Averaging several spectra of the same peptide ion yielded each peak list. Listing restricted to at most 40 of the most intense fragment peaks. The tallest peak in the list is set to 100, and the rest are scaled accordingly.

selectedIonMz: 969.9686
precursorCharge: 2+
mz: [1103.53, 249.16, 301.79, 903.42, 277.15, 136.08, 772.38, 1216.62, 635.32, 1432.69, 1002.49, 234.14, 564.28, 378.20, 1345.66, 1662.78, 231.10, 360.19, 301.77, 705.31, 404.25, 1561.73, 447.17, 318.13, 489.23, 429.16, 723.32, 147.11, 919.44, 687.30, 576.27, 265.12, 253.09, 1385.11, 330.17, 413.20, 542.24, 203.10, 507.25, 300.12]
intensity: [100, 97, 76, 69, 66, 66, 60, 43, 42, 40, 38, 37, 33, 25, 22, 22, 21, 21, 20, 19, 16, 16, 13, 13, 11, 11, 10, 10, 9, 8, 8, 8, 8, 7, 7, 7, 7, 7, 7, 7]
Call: LYTESEITVMHAC(cam)GLSK, probability 99%
Theoretical neutral mass: 1937.9227 Da
Share of listed intensity explained: 87%
Bonds covered: 14 of 16
Protein match: Lipopolysaccharide export system permease protein LptF (lptF, P0AF98)
Species: Escherichia coli
Peaks accounted for: 1103.53 is y10+, 249.16 is a2+, 903.42 is y8+, 277.15 is b2+, 136.08 is Imm-Y, 772.38 is y7+, 1216.62 is y11+, 635.32 is y6+, 1432.69 is y13+, 1002.49 is y9+, 234.14 is y2+, 564.28 is y5+, 378.20 is b3+, 1345.66 is y12+, 1662.78 is y15+, 231.10 is internal TE, 360.19 is b3-H2O+, 705.31 is b6-H2O+, 404.25 is y4+, 1561.73 is y14+, 447.17 is internal TESE, 318.13 is internal TES, 489.23 is b4-H2O+, 723.32 is b6+, 147.11 is y1+, 919.44 is b8-H2O+, 576.27 is b5-H2O+, 265.12 is internal YT, 330.17 is internal SEI, 203.10 is internal TE-CO, 507.25 is b4+, 300.12 is internal TES-H2O

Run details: Sample: Escherichia coli. Fragmentation technique: HCD.